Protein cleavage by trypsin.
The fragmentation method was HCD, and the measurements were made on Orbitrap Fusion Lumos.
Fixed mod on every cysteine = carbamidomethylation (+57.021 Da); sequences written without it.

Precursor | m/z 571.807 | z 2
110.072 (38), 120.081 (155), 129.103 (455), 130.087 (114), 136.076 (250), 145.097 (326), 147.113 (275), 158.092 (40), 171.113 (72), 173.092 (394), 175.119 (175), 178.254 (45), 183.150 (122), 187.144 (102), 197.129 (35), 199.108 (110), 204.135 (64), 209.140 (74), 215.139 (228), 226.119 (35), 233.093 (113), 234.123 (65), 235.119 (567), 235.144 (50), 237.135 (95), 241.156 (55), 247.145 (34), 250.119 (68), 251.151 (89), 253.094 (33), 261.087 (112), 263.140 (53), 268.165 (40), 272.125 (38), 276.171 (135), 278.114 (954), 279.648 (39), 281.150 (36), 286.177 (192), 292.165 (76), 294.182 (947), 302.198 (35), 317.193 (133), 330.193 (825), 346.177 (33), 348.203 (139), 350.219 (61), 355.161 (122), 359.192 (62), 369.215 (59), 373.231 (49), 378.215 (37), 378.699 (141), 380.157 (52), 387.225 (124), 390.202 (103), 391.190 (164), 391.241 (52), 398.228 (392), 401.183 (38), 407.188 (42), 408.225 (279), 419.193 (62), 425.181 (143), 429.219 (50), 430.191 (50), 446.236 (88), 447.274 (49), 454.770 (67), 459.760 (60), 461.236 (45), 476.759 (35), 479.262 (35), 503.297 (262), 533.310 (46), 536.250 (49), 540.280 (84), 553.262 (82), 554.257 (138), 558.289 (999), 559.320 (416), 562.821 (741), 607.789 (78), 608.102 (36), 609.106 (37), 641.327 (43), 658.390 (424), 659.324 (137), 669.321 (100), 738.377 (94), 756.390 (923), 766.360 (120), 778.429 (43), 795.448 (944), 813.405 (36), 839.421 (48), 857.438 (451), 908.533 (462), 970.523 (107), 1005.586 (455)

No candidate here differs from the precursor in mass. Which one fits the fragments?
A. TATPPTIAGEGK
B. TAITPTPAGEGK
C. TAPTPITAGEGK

B = TAITPTPAGEGK.

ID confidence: 0.99
Labelled peaks:
558.289: y6
756.390: y8
129.103: y1-H2O
857.438: y9
173.092: b2
145.097: a2
147.113: y1
286.177: b3
378.699: y8++
387.225: b4
355.161: int PAGE
130.087: y1-NH3
970.523: y10
390.202: y4
738.377: y8-H2O
540.280: y6-H2O
553.262: int PTPAGE
204.135: y2
369.215: b4-H2O
429.219: y9++
839.421: y9-H2O
461.236: y5
641.327: y7-H2O
268.165: b3-H2O
279.648: y6++
476.759: y10-H2O++
226.119: int PAG